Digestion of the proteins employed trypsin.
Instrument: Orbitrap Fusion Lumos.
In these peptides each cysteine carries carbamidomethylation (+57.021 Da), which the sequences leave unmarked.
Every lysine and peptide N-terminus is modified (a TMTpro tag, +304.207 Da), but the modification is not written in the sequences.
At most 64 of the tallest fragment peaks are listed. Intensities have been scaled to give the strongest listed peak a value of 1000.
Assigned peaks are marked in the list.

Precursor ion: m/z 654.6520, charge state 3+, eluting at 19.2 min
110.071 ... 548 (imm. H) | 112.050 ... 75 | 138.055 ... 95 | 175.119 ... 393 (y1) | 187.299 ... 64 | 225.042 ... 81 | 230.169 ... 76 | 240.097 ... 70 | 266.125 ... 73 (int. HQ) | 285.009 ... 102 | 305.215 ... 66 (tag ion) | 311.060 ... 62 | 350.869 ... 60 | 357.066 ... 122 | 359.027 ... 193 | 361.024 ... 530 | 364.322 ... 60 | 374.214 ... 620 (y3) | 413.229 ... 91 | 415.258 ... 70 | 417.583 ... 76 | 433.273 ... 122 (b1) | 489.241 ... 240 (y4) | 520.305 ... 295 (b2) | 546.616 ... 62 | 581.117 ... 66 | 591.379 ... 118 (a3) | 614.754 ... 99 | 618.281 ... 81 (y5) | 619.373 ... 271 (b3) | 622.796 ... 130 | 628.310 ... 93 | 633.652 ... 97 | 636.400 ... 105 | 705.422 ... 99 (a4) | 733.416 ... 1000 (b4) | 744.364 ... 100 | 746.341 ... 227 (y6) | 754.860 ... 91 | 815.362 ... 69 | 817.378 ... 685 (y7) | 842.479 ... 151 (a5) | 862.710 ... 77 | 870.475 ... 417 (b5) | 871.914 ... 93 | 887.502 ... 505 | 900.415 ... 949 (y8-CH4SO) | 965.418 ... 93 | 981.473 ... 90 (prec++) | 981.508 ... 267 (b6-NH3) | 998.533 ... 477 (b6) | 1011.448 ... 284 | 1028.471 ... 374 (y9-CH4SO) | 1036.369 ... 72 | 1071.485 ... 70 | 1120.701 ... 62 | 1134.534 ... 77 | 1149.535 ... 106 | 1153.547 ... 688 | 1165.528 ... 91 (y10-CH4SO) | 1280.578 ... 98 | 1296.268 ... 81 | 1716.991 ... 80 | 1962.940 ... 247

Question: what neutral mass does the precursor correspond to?
Applying (m/z − 1.00728) × 3 yields 1960.934 Da.

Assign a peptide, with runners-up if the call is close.
QSVNHQM(+15.99)AQEDAQR
Match confidence: 99%

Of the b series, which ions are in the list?
b1, b2, b3, b4, b5 and b6.

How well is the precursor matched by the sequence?
The computed m/z is 654.6521; the error is therefore -0.2 ppm.

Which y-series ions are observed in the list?
y1, y3, y4, y5, y6 and y7.